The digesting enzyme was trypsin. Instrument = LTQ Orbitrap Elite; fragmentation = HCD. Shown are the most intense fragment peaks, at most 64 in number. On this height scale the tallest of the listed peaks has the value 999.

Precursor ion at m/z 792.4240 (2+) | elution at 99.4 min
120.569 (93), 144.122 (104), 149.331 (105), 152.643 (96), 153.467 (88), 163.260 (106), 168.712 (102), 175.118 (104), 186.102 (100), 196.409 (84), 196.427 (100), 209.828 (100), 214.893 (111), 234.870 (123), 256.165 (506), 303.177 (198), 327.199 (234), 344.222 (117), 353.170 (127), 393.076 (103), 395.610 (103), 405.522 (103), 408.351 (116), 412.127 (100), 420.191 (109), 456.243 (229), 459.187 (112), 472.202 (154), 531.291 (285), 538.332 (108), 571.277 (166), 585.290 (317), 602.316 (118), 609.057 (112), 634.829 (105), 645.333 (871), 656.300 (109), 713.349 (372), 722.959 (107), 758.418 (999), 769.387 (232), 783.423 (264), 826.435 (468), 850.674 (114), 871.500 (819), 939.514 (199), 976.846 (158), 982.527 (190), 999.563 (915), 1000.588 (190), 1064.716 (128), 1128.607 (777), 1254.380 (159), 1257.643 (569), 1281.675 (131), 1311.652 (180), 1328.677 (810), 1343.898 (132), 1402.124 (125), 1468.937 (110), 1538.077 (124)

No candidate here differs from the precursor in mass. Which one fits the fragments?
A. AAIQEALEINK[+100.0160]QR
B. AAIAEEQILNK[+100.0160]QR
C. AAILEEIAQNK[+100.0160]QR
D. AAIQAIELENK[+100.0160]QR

Option B: AAIAEEQILNK[+100.0160]QR.

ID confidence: 0.99
Peaks accounted for: y1 175.118 | y2 303.177 | y3 531.291 | y4 645.333 | y5 758.418 | y6 871.500 | y7 999.563 | y8 1128.607 | y9 1257.643 | y10 1328.677 | b3 256.165 | b4 327.199 | b5 456.243 | b6 585.290 | b7 713.349 | b8 826.435 | b9 939.514 | b11 1281.675 | y7-NH3 982.527 | y10-NH3 1311.652 | p-H2O^2+ 783.423